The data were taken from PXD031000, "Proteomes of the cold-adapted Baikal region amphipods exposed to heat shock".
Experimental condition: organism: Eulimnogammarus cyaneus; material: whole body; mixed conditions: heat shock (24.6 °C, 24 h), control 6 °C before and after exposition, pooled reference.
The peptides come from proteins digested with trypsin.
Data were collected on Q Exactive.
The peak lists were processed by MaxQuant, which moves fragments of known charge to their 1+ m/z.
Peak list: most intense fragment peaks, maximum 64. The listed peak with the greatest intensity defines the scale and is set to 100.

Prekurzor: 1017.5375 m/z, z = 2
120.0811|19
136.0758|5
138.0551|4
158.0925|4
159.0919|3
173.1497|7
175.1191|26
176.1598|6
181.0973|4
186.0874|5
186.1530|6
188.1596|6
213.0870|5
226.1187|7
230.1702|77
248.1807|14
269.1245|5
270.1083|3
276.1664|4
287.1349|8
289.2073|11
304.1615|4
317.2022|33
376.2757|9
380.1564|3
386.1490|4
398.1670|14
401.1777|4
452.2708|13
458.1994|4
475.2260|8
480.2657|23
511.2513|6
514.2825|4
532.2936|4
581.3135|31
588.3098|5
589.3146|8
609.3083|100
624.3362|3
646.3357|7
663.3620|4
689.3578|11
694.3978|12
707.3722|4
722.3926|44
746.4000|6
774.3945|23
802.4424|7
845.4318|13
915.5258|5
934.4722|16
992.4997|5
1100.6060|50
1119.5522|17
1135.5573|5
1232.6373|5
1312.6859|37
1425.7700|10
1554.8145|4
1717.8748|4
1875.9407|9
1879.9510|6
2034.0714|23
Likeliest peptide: [TMT6plex]-SYELPDGQLITIGNER 0.50; else [TMT6plex]-SYELPDGQIITIGNER 0.50
Precursor neutral mass: 2033.060 Da
Peak identities (top candidate): 136.0758 is imm Y | 158.0925 is y1-NH3 | 175.1191 is y1 | 186.0874 is int(GQ) | 213.0870 is int(PD) | 230.1702 is tag ion | 270.1083 is int(PDG) | 287.1349 is y2-NH3 | 289.2073 is a1 | 304.1615 is y2 | 317.2022 is b1 | 398.1670 is int(PDGQ) | 401.1777 is y3-NH3 | 452.2708 is a2 | 458.1994 is y4-NH3 | 475.2260 is y4 | 480.2657 is b2 | 511.2513 is int(PDGQL) | 581.3135 is a3 | 588.3098 is y5 | 609.3083 is b3 | 624.3362 is int(PDGQLI) | 689.3578 is y6 | 694.3978 is a4 | 722.3926 is b4 | 802.4424 is y7 | 915.5258 is y8 | 934.4722 is b6 | 1100.6060 is y10 | 1119.5522 is b8 | 1232.6373 is b9 | 1312.6859 is y12 | 1425.7700 is y13 | 1554.8145 is y14 | 1717.8748 is y15 | 2034.0714 is precursor